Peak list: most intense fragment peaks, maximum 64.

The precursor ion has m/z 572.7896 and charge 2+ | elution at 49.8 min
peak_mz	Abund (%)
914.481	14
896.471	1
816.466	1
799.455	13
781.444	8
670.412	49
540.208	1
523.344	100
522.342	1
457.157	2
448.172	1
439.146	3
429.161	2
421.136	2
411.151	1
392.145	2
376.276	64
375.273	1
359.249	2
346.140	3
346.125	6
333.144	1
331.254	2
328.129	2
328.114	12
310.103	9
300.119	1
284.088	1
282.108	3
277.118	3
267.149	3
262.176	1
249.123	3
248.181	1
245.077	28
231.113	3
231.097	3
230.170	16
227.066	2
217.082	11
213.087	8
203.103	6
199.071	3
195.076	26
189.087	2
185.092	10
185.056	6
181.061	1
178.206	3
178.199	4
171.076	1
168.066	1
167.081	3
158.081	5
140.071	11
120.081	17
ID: ETDEFFK(tmt) [99%]
Molecular formula: C50[13C]4H78N9[15N]O17 | Precursor mass error: -0.4 ppm | Matched intensity: 77% | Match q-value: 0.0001 | Species: Mus musculus | Observed mass: 1143.565 Da | Residues whose order the peaks leave open: E1-T2
Explained peaks:
y1 376.276
y2 523.344
y3 670.412
y4 799.455
y5 914.481
b2 231.097
b3 346.125
y1-NH3 359.249
y4-H2O 781.444
y5-H2O 896.471
b2-H2O 213.087
b3-H2O 328.114
b4-H2O 457.157
a2 203.103
internal TD-CO 189.087
internal TD-H2O 199.071
internal TD 217.082
internal DE-H2O 227.066
internal DE 245.077
internal EF-CO 249.123
internal EF 277.118
internal DEF 392.145
F immonium 120.081
intact tag 230.170

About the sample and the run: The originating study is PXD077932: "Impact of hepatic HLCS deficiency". The sample material stems from Mus musculus. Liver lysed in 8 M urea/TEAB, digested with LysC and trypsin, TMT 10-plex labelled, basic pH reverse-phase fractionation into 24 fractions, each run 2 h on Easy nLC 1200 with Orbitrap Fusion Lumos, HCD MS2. Conditions of this sample: run type: fraction series; material: liver; genotype: Hlcs floxed; time: 24 h fasted; tmt mix: eGFP-injected control and iCre-injected Hlcs liver knockout; fraction: 5. The digestion used trypsin. Instrument: Orbitrap Fusion Lumos (fragmentation by HCD).